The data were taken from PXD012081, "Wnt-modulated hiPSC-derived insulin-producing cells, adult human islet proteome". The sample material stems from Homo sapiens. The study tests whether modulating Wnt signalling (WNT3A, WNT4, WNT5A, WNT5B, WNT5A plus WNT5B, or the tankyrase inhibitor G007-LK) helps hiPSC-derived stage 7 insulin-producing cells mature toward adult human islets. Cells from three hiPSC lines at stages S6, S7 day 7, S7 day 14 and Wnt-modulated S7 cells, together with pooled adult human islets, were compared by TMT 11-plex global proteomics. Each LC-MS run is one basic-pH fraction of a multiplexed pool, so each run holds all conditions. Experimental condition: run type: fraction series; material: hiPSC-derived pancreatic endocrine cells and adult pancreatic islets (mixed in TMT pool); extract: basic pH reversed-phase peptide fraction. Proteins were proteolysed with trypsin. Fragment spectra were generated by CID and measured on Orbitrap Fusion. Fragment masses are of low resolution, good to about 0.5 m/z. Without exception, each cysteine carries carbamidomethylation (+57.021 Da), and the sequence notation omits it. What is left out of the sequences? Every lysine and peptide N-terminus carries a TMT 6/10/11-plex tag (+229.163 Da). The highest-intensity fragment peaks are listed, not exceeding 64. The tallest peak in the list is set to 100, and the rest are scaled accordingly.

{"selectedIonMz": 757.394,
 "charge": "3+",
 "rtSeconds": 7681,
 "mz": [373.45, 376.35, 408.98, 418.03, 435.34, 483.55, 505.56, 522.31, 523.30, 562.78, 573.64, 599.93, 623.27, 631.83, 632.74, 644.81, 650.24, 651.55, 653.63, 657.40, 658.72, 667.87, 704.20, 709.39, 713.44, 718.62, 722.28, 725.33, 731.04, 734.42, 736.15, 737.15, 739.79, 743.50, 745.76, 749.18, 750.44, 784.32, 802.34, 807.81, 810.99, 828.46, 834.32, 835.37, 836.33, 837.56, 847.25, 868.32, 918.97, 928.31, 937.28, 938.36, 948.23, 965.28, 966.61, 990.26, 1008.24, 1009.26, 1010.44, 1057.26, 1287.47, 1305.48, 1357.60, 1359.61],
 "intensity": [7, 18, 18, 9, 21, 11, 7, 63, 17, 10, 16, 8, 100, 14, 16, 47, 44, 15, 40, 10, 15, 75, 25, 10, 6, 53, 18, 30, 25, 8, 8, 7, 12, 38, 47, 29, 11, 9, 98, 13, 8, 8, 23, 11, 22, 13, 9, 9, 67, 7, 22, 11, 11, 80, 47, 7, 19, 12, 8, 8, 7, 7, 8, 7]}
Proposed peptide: M[Oxidation]LTATAMPTVATSVQSPYR
Confidence: very likely, 95%
Other possibilities: none found
Cleavages seen: 10 of 18; Protein: Ubiquitin carboxyl-terminal hydrolase 24 (USP24, Q9UPU5)
Peak assignments: y3 = 435.34 | y4 = 522.31 | y4 13C = 523.30 | b10^2 = 631.83 | y5 = 650.24 | y12^2 = 653.63 | y13^2 = 718.62 | y6 = 749.18 | b14^2 = 810.99 | b6 = 834.32 | b6 13C = 835.37 | y7 = 836.33 | b16^2 = 918.97 | y8 = 937.28 | y8 13C = 938.36 | b7 = 965.28 | b17^2 = 966.61 | y9-H2O = 990.26 | y9 = 1008.24 | y9 13C = 1009.26 | y12-H2O = 1287.47 | y12 = 1305.48